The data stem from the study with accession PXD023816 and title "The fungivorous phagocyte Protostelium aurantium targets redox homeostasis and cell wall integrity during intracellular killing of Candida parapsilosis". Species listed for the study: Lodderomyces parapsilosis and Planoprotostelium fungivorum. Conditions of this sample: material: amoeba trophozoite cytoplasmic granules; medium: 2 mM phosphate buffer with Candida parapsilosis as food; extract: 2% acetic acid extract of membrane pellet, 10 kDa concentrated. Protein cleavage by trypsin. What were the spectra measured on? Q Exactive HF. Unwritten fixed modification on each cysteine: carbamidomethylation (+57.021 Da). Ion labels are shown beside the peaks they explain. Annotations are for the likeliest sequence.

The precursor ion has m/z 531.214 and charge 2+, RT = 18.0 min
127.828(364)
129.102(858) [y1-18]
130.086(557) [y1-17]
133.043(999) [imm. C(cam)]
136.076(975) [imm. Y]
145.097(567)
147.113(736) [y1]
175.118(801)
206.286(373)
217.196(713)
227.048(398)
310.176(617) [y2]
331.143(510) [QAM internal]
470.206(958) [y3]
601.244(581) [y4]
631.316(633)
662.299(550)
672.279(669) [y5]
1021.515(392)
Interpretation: TCQAMCYK, probability 0.99
Monoisotopic mass: 1060.4140 Da | Matched intensity: 61% | Bond coverage: 5 of 7 | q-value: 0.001 | Organism: Planoprotostelium fungivorum | Measured neutral mass: 1060.413 Da | Stretches of unproven order: T1-Q3